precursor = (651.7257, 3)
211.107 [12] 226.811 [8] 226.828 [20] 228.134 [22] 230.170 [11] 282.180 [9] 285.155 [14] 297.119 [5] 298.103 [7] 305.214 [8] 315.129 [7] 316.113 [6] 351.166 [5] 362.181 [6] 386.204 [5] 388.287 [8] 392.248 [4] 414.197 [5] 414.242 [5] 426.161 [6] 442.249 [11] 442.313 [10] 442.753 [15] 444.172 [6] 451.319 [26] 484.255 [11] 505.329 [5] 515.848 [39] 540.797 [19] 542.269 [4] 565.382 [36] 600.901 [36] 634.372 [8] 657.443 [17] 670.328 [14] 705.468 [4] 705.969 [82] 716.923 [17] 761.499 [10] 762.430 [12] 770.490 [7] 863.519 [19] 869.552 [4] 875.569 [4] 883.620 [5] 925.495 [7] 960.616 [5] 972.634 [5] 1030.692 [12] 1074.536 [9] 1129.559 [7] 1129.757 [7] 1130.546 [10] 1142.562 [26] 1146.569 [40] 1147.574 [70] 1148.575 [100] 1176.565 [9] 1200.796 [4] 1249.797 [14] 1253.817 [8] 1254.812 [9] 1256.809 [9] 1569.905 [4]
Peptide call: VQGEEPLAVFK[TMTpro]K[TMTpro]
Est. probability: 99%
Formula: C78[13C]14H151N17[15N]4O24 | Theoretical neutral mass: 1952.1592 Da | Backbone bonds with an ion: 10 of 11 | Protein: Small ribosomal subunit protein uS7 (rpsG, Q6MJ12) | Location: 54-65
Peak annotations: 451.319 = y1 +K[TMTpro]; 883.620 = y2 +K[TMTpro]; 442.313 = y2++; 1030.692 = y3 +F; 515.848 = y3++; 1129.757 = y4 +V; 565.382 = y4++; 1200.796 = y5 +A; 600.901 = y5++; 657.443 = y6++ +L; 705.969 = y7++ +P; 770.490 = y8++ +E; 863.519 = y10++ +GE; 228.134 = b2 +VQ; 285.155 = b3 +G; 414.197 = b4 +E; 211.107 = b2-NH3; 386.204 = a4; 282.180 = internal-PLA; 297.119 = internal-QGE-H2O; 298.103 = internal-GEE-H2O; 315.129 = internal-QGE; 316.113 = internal-GEE; 444.172 = internal-QGEE; 960.616 = internal-PLAVFK[TMTpro]; 305.214 = cleaved tag

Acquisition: The peptides result from digestion with trypsin. Instrument for these spectra: Orbitrap Fusion Lumos.